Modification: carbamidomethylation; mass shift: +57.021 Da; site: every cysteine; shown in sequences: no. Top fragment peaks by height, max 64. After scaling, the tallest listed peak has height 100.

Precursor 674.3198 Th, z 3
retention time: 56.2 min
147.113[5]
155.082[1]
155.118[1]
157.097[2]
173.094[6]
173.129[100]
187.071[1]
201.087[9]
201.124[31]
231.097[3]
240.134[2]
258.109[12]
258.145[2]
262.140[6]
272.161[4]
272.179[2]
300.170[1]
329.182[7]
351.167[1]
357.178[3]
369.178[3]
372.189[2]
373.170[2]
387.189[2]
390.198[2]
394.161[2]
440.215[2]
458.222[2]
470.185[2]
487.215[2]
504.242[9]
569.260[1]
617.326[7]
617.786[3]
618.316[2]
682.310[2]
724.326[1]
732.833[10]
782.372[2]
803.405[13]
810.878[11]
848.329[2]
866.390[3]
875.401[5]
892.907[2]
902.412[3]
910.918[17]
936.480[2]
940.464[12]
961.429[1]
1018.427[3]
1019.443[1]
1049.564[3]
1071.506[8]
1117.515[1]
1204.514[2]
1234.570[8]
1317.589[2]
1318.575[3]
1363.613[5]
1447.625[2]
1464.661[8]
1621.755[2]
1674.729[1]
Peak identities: 147.113 y1 +K | 262.140 y2 +D | 390.198 y3 +Q | 504.242 y4 +N | 617.326 y5 +L | 803.405 y6 +W | 940.464 y7 +H | 1071.506 y8 +M | 1234.570 y9 +Y | 617.786 y9^2 | 1363.613 y10 +E | 682.310 y10^2 | 1464.661 y11 +T | 732.833 y11^2 | 782.372 y12^2 +V | 810.878 y13^2 +G | 875.401 y14^2 +E | 910.918 y15^2 +A | 201.124 b2 +TV | 272.161 b3 +A | 458.222 b5 +EG | 372.189 y3-18 | 373.170 y3-17 | 487.215 y4-17 | 1447.625 y11-17 | 724.326 y11-17^2 | 866.390 y14-18^2 | 902.412 y15-17^2 | 440.215 b5-18 | 173.129 a2 | 157.097 internal GV | 173.094 internal AE-28 | 187.071 internal EG | 201.087 internal AE | 231.097 internal TE | 240.134 internal GVT-18 | 258.109 internal AEG | 258.145 internal GVT | 272.179 internal WL-28 | 300.170 internal WL | 357.178 internal VAEG | 387.189 internal EGVT | 394.161 internal TEY
Top candidate: TVAEGVTEYMHWLNQDK
Confidence: very high, 99%
Mods: none
Monoisotopic mass: 2019.9360 Da
Bonds covered: 15 of 16
Protein match: ADP-L-glycero-D-manno-heptose-6-epimerase (hldD, Q7MY46)
Residues: 296-312
Taxon: Photorhabdus laumondii
Order not fixed by the main ion series: T1-V2

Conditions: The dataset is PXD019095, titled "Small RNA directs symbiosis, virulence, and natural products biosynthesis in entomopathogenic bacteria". Organism(s): Photorhabdus laumondii. Proteins were proteolysed with trypsin. Measured on Q Exactive.